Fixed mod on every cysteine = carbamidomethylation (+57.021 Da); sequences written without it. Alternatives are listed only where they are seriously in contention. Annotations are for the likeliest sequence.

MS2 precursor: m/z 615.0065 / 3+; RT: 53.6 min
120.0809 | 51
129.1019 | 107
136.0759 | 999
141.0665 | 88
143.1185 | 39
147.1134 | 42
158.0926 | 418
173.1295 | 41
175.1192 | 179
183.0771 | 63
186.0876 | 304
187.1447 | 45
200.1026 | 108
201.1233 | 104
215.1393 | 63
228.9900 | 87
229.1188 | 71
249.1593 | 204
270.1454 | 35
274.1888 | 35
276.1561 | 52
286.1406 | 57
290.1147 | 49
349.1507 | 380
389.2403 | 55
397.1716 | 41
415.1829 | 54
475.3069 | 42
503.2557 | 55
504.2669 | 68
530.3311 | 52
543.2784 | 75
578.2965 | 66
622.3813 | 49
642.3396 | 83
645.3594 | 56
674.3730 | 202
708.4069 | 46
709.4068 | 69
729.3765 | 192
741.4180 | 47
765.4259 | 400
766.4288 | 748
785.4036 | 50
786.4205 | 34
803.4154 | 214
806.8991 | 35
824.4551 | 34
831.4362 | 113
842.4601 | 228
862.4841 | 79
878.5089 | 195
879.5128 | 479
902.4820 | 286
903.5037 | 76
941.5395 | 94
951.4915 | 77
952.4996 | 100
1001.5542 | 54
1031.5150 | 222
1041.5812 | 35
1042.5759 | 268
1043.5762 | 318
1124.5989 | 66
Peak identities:
- y1-H2O, 129.10
- y1, 147.11
- a2, 173.13
- b2, 201.12
- y2, 276.16
- y3, 389.24
- y4, 504.27
- y6, 674.37
- b7, 729.38
- y7-H2O, 785.40
- y7, 803.42
- b8-H2O, 824.46
- b8, 842.46
- y8, 902.48
- b9, 941.54
- y9, 1001.55
Best hit: VTVKGEDIVVEGIDLEK [99%]
Modifications: none | Monoisotopic mass: 1841.9986 Da | Mass error: -0.5 ppm | Explained intensity: 20% | Cleavages seen: 10 of 16

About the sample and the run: Sample details: organism: Metallosphaera javensis; material: whole cells; treatment: none (host monoculture). Peptides were generated by digestion with trypsin. The instrument in this experiment was Orbitrap Exploris 480; ions were fragmented by HCD.